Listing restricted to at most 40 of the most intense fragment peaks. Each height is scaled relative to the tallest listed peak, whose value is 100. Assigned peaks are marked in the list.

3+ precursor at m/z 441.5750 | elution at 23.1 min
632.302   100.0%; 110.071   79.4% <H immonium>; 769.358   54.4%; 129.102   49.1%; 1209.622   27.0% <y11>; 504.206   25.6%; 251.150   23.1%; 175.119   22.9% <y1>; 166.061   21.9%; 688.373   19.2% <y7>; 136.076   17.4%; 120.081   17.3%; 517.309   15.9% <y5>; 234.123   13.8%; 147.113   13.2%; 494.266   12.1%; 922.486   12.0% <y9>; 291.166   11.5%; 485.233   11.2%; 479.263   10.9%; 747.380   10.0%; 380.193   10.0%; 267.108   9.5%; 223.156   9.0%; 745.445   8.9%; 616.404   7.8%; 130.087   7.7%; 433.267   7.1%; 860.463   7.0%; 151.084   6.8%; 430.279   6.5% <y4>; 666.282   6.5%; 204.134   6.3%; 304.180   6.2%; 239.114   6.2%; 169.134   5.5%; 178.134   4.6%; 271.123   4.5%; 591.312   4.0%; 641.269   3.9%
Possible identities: {"IMRPHGNSGVVR": "99%"}
Mods: none | Chemical formula: C55H95N21O15S | Calculated monoisotopic mass: 1321.7037 Da | Precursor error: -0.4 ppm | Explained intensity: 26% | Organism: Schistosoma mansoni | Neutral mass: 1321.703 Da | Residues whose order the peaks leave open: M2-R3, P4-H5, G6-N7, G9-V11

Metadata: Sampled organism(s): Schistosoma mansoni. Conditions of this sample: material: esophageal fragment; time: adult, 45 days after mouse infection. The sample was digested using trypsin.